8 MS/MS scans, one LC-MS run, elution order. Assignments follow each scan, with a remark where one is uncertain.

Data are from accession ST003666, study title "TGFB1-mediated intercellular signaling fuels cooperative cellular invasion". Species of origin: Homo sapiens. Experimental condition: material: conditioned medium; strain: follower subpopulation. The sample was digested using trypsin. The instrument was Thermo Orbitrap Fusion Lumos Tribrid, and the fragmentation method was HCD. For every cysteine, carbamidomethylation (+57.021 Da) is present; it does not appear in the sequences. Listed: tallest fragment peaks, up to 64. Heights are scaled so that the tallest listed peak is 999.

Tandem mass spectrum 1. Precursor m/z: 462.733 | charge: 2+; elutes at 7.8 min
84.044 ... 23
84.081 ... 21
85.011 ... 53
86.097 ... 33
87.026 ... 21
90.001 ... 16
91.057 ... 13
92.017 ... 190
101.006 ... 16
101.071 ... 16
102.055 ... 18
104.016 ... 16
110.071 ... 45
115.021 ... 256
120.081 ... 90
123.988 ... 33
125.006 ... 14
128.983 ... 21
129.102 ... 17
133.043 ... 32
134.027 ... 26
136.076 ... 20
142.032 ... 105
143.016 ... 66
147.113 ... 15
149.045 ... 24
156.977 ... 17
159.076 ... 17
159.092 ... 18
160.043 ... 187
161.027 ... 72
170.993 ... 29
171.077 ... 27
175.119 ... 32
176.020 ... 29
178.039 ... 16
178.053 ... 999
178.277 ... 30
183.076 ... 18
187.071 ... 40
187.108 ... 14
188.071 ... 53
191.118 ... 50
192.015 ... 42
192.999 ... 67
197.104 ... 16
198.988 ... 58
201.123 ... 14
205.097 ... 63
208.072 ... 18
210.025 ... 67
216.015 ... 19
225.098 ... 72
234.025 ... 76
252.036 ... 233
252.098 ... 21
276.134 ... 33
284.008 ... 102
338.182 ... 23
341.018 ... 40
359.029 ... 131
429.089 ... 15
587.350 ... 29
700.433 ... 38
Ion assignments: -
Peptide candidates: no peptide assigned

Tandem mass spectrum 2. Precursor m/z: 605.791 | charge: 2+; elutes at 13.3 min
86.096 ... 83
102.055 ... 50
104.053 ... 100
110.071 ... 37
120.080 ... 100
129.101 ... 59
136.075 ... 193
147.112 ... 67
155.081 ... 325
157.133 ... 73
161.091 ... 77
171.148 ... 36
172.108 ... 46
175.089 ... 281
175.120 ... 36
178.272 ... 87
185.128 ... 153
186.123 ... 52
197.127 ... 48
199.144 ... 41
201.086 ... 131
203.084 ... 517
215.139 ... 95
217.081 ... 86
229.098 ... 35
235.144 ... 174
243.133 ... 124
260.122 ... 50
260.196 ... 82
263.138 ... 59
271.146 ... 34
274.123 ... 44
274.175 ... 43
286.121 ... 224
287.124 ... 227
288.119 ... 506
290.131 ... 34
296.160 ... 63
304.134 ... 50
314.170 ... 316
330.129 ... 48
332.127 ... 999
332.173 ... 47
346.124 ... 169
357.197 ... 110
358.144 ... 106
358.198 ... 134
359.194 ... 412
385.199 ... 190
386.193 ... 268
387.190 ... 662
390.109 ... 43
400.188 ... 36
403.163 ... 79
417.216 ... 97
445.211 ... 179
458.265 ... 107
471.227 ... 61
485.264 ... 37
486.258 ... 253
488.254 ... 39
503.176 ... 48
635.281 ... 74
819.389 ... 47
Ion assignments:
  147.112 y1
  635.281 y6
  819.389 y8
  263.138 b2
  129.101 y1-H2O
  445.211 b4-H2O
  235.144 a2
  86.096 immonium L/I
  102.055 immonium E
  136.075 immonium Y
Peptide candidates: {"VYEAICGGDVK": 0.30}

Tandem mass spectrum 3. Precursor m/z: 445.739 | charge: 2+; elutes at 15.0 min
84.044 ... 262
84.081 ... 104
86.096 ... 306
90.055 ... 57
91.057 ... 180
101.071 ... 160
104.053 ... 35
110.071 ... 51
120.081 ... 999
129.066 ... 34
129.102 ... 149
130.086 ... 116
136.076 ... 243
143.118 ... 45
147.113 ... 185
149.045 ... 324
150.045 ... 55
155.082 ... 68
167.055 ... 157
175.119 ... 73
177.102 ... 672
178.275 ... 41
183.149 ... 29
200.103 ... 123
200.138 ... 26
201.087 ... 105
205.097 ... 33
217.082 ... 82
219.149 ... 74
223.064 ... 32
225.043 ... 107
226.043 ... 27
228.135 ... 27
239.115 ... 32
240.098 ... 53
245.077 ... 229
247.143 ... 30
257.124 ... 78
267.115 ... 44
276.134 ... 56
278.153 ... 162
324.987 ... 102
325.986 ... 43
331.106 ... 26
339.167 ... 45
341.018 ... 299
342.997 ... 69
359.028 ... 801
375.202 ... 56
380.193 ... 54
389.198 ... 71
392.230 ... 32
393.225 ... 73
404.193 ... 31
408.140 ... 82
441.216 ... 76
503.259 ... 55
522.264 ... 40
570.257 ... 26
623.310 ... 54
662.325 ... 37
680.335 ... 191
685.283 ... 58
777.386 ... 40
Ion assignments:
  175.119 y1
  393.225 y3
  522.264 y4
  623.310 y5
  680.335 y6
  777.386 y7
  389.198 y7²⁺
  662.325 y6-H2O
  380.193 y7-H2O²⁺
  183.149 a2
  84.044 immonium E-H2O
  86.096 immonium L/I
  120.081 immonium F
Peptide candidates: {"LPGTEAFR": 0.90}
Share of listed intensity explained: 28% | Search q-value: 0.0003 | From protein: Latent-transforming growth factor beta-binding protein 2 (LTBP2, Q14767) | Location: 714-721 | Organism: Homo sapiens | Residues the ladder does not order: A6-F7

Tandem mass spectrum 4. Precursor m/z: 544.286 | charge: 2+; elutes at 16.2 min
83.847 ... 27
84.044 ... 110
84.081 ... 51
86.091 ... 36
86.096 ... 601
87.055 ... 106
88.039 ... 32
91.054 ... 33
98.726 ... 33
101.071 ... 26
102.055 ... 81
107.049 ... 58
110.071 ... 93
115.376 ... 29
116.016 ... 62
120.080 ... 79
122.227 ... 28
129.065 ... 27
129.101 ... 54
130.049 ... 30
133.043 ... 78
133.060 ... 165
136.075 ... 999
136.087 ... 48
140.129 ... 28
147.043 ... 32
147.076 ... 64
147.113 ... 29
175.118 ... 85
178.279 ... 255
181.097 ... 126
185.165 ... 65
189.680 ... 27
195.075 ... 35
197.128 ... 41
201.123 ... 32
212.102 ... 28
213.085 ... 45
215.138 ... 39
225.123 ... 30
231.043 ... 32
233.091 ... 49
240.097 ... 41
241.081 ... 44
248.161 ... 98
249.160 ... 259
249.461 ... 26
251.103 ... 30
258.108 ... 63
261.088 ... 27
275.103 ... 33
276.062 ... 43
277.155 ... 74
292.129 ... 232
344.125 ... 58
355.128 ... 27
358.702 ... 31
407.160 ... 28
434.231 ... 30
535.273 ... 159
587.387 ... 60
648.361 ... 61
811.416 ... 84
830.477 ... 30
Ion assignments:
  147.113 y1
  248.161 y2
  434.231 y4
  535.273 y5
  648.361 y6
  811.416 y7
  277.155 b2
  129.101 y1-H2O
  249.160 a2
  197.128 int(IT-H2O)
  215.138 int(IT)
  84.044 immonium E-H2O
  84.081 immonium K-NH3
  86.096 immonium L/I
  102.055 immonium E
  136.075 immonium Y
Peptide candidates: {"IYYITGETK": 0.85}
Share of listed intensity explained: 51% | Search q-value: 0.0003 | Residues the ladder does not order: I1-Y2, G6-E7

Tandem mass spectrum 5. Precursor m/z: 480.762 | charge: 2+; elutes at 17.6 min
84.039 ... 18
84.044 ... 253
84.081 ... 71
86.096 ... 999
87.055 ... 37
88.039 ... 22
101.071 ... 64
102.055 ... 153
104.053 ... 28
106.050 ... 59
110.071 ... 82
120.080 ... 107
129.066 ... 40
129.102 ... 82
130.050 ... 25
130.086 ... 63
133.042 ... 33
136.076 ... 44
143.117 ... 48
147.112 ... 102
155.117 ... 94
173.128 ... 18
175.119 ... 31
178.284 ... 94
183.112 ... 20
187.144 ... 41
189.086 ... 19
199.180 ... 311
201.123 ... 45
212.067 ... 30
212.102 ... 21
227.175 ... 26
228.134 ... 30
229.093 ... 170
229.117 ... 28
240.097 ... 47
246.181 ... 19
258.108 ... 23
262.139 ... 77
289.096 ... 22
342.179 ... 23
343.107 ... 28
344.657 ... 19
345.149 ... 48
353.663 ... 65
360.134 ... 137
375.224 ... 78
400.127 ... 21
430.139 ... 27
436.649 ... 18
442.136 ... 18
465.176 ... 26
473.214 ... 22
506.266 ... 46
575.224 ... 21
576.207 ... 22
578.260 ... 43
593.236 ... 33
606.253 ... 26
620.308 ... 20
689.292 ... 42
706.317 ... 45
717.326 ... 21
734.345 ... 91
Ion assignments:
  147.112 y1
  262.139 y2
  375.224 y3
  506.266 y4
  620.308 y5
  734.345 y6
  227.175 b2
  129.102 y1-H2O
  130.086 y1-NH3
  717.326 y6-NH3
  199.180 a2
  201.123 int(LD-CO)
  228.134 int(IN)
  229.093 int(NN)
  229.117 int(LD)
  342.179 int(INN)
  360.134 int(NNM)
  473.214 int(INNM)
  84.081 immonium K-NH3
  86.096 immonium L/I
  87.055 immonium N
  88.039 immonium D
  104.053 immonium M
Peptide candidates: {"LINNMLDK": 0.95}
Share of listed intensity explained: 57% | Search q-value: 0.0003 | From protein: Phosphoglycerate kinase 1 (PGK1, P00558) | Location: 223-230 | Organism: Homo sapiens | Residues the ladder does not order: none

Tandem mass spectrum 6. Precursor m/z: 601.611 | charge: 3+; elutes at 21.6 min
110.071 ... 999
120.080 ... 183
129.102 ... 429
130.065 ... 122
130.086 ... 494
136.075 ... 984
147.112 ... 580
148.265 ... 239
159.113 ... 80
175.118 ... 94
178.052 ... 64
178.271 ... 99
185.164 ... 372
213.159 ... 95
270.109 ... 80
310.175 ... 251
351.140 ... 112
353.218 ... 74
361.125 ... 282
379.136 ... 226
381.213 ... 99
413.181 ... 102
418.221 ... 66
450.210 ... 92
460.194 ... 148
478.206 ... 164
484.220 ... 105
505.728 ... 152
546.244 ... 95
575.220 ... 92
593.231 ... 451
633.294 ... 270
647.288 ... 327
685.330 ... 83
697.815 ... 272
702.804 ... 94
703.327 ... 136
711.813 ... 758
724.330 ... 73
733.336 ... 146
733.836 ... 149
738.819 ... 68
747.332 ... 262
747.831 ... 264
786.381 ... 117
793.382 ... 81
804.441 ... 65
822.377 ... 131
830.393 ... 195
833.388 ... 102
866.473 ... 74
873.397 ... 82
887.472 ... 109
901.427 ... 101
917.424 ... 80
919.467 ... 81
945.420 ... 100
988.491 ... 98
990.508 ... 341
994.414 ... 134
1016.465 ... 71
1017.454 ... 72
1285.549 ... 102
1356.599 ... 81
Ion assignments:
  147.112 y1
  310.175 y2
  381.213 y3
  793.382 y6
  833.388 y14²⁺
  379.136 b4
  478.206 b5
  593.231 b6
  505.728 b9²⁺
  647.288 b11²⁺
  711.813 b12²⁺
  747.332 b13²⁺
  129.102 y1-H2O
  130.086 y1-NH3
  361.125 b4-H2O
  460.194 b5-H2O
  575.220 b6-H2O
  702.804 b12-H2O²⁺
  738.819 b13-NH3²⁺
  351.140 a4
  450.210 a5
  413.181 int(PWE)
  418.221 int(FNR)
  484.220 int(PWEA)
  110.071 immonium H
  120.080 immonium F
  136.075 immonium Y
  747.831 b13²⁺ M+1
Peptide candidates: {"HD[Dehydrated]GSVDFNRPWEAYK": 0.75, "HDGS[Dehydrated]VDFNRPWEAYK": 0.10}
From protein: Angiopoietin-related protein 4 (ANGPTL4, Q9BY76) | Location: 231-245 | Organism: Homo sapiens

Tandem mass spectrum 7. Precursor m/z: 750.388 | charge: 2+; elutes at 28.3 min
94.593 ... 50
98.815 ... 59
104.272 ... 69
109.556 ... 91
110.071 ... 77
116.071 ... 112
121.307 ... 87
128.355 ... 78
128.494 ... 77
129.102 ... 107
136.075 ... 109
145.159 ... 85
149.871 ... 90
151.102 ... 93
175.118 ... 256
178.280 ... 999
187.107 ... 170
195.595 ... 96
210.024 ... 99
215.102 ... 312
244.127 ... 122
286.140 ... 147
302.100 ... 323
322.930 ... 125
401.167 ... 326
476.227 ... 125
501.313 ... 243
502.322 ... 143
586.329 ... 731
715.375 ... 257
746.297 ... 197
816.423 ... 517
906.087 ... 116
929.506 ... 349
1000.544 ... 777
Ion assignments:
  175.118 y1
  586.329 y5
  715.375 y6
  816.423 y7
  929.506 y8
  1000.544 y9
  215.102 b2
  286.140 b3
  401.167 b4
  187.107 a2
  302.100 int(DAD)
Peptide candidates: {"VDADVALTEPNSLR": 0.99}
Share of listed intensity explained: 55% | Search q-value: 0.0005 | From protein: Procollagen-lysine,2-oxoglutarate 5-dioxygenase 1 (PLOD1, Q02809) | Location: 381-394 | Organism: Homo sapiens | Residues the ladder does not order: V1-D2, P10-L13

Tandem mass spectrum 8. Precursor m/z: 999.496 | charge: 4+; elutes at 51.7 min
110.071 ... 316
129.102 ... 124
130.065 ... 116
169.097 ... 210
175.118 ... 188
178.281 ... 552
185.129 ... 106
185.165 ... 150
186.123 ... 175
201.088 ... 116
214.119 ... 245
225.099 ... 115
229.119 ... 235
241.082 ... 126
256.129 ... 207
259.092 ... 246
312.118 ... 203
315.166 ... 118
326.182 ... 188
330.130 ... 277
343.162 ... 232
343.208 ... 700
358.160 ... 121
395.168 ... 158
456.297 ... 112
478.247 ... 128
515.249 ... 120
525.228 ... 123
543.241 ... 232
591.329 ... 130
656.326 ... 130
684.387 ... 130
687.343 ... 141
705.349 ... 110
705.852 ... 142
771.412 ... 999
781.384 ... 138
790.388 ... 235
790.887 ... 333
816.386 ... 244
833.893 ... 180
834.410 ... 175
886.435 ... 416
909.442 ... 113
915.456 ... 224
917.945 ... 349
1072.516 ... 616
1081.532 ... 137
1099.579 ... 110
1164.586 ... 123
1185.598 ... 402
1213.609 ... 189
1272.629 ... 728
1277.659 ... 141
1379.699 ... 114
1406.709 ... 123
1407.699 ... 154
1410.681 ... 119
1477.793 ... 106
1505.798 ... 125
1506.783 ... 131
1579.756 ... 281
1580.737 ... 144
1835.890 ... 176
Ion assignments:
  175.118 y1
  343.208 y3
  456.297 y4
  684.387 y6
  771.412 y7
  886.435 y8
  1072.516 y9
  1185.598 y10
  1272.629 y11
  705.349 y12²⁺
  1579.756 y14
  790.388 y14²⁺
  833.893 y15²⁺
  917.945 y17²⁺
  1164.586 y21²⁺
  214.119 b3
  343.162 b4
  543.241 b6
  656.326 b7
  834.410 b16²⁺
  326.182 y3-NH3
  781.384 y14-H2O²⁺
  909.442 y17-NH3²⁺
  525.228 b6-H2O
  186.123 a3
  315.166 a4
  515.249 a6
  169.097 int(PA)
  185.129 int(AL)
  201.088 int(EA)
  225.099 int(HS)
  229.119 int(VE)
  241.082 int(EE-H2O)
  256.129 int(PAS)
  259.092 int(EE)
  312.118 int(EEA-H2O)
  330.130 int(EEA)
  358.160 int(VEE)
  395.168 int(SP[Oxidation]GH)
  478.247 int(PPPW)
  591.329 int(PPPWL)
  110.071 immonium H
  705.852 y12²⁺ M+1
  790.887 y14²⁺ M+1
Peptide candidates: {"GGVEEALVENSVETRPPPWLPASP[Oxidation]GHSLWDSNNIPAR": 0.75}